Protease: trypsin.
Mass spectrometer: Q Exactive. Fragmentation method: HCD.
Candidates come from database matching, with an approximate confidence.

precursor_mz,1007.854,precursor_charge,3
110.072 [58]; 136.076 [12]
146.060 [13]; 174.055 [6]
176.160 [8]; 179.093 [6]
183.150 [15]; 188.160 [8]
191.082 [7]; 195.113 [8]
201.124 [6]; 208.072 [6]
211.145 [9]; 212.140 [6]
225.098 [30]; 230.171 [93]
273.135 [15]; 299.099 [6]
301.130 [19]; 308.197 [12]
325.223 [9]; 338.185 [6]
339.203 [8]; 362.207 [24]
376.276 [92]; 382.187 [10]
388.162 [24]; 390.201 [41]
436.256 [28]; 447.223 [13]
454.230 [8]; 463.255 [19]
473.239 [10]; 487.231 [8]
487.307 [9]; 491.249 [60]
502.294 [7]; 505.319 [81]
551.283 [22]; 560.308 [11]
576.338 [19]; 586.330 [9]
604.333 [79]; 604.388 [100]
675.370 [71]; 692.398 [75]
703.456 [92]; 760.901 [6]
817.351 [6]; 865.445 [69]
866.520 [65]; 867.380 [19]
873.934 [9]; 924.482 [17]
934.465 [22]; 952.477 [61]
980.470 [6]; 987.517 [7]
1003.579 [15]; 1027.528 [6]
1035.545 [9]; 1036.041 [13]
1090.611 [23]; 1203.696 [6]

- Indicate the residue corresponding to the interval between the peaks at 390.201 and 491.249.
  Gap: 101.048 | Match: threonine (T) | Residue mass: 101.048

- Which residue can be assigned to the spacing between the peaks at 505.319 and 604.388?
  Gap of 99.069 observed, consistent with residue mass 99.068 for valine (V).

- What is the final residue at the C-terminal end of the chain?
  K (lysine).

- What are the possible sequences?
  (+229.16)-C(+57.02)TLAW(+3.99)SPPLQDGGSDISHYVVEK(+229.16), 0.90

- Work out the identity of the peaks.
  [(110.072, "imm(H)"), (136.076, "imm(Y)"), (183.150, "internal PL-CO"), (195.113, "internal PP"), (201.124, "internal IS"), (211.145, "internal PL"), (225.098, "internal SH"), (230.171, "whole tag"), (273.135, "internal HY-CO"), (301.130, "internal HY"), (308.197, "internal PPL"), (338.185, "internal ISH"), (339.203, "internal PLQ"), (362.207, "a1"), (376.276, "y1"), (388.162, "internal SHY"), (390.201, "b1"), (436.256, "internal PPLQ"), (454.230, "internal PLQD"), (463.255, "a2"), (473.239, "b2-H2O"), (487.231, "internal SHYV"), (487.307, "y2-H2O"), (491.249, "b2"), (502.294, "y6^2"), (505.319, "y2"), (551.283, "internal PPLQD"), (576.338, "a3"), (604.333, "b3"), (604.388, "y3"), (675.370, "b4"), (703.456, "y4"), (865.445, "b5"), (866.520, "y5"), (924.482, "a6"), (934.465, "b6-H2O"), (952.477, "b6"), (1003.579, "y6"), (1035.545, "y17^2"), (1036.041, "y17^2 iso1"), (1090.611, "y7"), (1203.696, "y8")]

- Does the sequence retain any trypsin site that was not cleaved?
  The peptide contains none.

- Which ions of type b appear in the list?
  b1, b2, b3, b4, b5 and b6.